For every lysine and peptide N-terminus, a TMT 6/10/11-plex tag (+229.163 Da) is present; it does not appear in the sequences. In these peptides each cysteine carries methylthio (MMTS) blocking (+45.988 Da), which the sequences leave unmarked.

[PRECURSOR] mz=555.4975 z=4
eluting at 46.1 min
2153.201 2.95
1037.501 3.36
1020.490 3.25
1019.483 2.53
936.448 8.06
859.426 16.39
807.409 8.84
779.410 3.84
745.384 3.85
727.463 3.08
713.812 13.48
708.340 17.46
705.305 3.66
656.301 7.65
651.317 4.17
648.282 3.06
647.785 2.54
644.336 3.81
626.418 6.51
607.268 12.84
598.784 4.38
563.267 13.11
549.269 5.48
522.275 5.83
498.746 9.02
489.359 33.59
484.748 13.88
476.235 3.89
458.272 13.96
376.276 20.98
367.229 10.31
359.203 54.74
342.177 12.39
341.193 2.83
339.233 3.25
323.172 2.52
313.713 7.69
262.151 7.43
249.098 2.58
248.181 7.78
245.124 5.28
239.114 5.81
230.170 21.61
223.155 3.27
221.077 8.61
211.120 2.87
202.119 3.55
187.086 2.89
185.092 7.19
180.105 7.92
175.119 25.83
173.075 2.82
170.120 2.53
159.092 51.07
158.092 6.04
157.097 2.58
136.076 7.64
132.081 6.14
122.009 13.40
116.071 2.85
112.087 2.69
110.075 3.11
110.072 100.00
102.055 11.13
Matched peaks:
m/z 175.12: y1
m/z 262.15: y2
m/z 359.20: y3
m/z 180.11: y3++
m/z 458.27: y4
m/z 607.27: y5
m/z 367.23: b1
m/z 644.34: b3
m/z 745.38: b4
m/z 859.43: b5
m/z 498.75: b6++
m/z 563.27: b7++
m/z 598.78: b8++
m/z 656.30: b9++
m/z 713.81: b10++
m/z 158.09: y1-NH3
m/z 245.12: y2-NH3
m/z 341.19: y3-H2O
m/z 342.18: y3-NH3
m/z 647.79: b9-NH3++
m/z 705.31: b10-NH3++
m/z 339.23: a1
m/z 157.10: int(PS-CO)
m/z 185.09: int(PS)
m/z 102.06: imm. E
m/z 110.07: imm. H
m/z 112.09: imm. R-NH3
m/z 136.08: imm. Y
m/z 159.09: imm. W
m/z 230.17: cleaved tag
m/z 648.28: b9-NH3++ isotope
ID: HYNTNHEADDWCVPSR (very strong)
Modified residues: only the fixed ones | Formula: C91[13C]4H136N27[15N]O30S2 | Error: +3.9 ppm | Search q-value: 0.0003 | Precursor neutral mass: 2217.961 Da | Order not shown by the fragments: Y2-N3

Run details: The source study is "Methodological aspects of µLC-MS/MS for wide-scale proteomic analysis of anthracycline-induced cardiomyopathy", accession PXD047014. The biological material was derived from Oryctolagus cuniculus. Sample details: strain: New Zealand White; material: left ventricular myocardium; tmt channels: daunorubicin-treated and saline control, 3 animals each. Peptides were produced with trypsin as the protease. Spectra from Q Exactive, fragmentation method HCD.